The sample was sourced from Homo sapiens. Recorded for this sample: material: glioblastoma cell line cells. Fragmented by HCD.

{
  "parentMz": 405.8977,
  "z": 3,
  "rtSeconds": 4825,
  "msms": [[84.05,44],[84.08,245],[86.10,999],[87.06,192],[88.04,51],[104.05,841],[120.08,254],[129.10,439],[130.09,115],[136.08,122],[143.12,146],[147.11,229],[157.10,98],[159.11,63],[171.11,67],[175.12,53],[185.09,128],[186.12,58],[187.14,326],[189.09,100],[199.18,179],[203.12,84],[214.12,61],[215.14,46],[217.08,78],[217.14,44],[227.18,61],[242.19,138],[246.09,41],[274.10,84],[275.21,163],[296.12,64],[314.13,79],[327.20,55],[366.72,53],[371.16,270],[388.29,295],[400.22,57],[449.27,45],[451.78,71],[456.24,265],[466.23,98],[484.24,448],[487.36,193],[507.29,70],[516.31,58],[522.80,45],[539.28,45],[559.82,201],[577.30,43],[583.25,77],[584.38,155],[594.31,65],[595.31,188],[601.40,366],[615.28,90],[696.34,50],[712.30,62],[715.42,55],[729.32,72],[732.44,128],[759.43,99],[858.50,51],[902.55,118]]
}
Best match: PSEGLMNVLKK 99%
Elemental formula: C53H94N14O16S | Theoretical neutral mass: 1214.6693 Da | Backbone bonds with an ion: 10 of 10 | Protein match: Calcyclin-binding protein (CACYBP, Q9HB71) | Location: 187-197 | Residues the ladder does not order: none
Peaks accounted for: 147.11 -> y1 +K, 275.21 -> y2 +K, 388.29 -> y3 +L, 487.36 -> y4 +V, 601.40 -> y5 +N, 732.44 -> y6 +M, 366.72 -> y6++, 902.55 -> y8 +GL, 451.78 -> y8++, 559.82 -> y10++ +SE, 185.09 -> b2 +PS, 314.13 -> b3 +E, 371.16 -> b4 +G, 484.24 -> b5 +L, 615.28 -> b6 +M, 729.32 -> b7 +N, 129.10 -> y1-H2O, 130.09 -> y1-NH3, 584.38 -> y5-NH3, 715.42 -> y6-NH3, 507.29 -> y9-H2O++, 296.12 -> b3-H2O, 466.23 -> b5-H2O, 157.10 -> a2, 456.24 -> a5, 400.22 -> p-NH3+++, 143.12 -> internal GL-CO, 171.11 -> internal GL, 186.12 -> internal NV-CO, 189.09 -> internal SE-CO, 214.12 -> internal NV, 217.08 -> internal SE, 242.19 -> internal LK, 246.09 -> internal MN, 274.10 -> internal SEG, 327.20 -> internal NVL, 84.05 -> immonium E-H2O, 84.08 -> immonium K-NH3, 86.10 -> immonium L/I, 87.06 -> immonium N, 104.05 -> immonium M